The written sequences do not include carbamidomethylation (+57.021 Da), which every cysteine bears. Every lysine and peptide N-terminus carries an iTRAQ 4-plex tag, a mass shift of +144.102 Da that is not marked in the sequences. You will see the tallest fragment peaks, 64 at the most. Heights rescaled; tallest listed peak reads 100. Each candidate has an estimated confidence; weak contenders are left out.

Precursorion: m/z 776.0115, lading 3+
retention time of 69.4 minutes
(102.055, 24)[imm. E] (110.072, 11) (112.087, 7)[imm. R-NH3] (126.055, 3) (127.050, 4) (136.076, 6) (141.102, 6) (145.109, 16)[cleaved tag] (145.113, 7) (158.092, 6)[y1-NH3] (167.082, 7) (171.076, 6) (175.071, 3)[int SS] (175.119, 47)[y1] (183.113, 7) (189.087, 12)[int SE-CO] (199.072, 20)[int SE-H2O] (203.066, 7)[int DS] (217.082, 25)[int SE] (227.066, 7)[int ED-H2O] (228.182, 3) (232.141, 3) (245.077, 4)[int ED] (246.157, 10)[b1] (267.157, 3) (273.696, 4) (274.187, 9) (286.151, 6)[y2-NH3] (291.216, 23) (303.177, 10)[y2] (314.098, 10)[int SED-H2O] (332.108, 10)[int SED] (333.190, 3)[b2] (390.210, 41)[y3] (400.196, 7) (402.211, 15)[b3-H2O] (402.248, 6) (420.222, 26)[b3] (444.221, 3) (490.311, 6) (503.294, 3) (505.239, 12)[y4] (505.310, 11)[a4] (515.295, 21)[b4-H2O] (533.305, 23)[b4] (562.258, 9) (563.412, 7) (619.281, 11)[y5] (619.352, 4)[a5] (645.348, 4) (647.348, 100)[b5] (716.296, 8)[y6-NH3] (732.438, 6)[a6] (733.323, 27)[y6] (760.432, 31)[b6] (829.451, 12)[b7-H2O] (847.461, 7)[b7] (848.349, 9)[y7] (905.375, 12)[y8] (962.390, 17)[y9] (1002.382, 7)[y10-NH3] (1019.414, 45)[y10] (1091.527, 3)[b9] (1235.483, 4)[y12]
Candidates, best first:
  TSSLNLSEDSEGGGDNNDSQR - high
Calculated monoisotopic mass: 2325.0075 Da | Precursor mass error: +2.2 ppm | Matched intensity: 82% | Backbone bonds with an ion: 18 of 20 | Source protein: Roquin-1 (Rc3h1, Q4VGL6) | Organism: Mus musculus

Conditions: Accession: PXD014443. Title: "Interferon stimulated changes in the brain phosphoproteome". Sample: Mus musculus. Experimental condition: material: primary astrocytes; extract: singly phosphorylated peptides; fraction: 2. The digesting enzyme was trypsin. The instrument in this experiment was Q Exactive.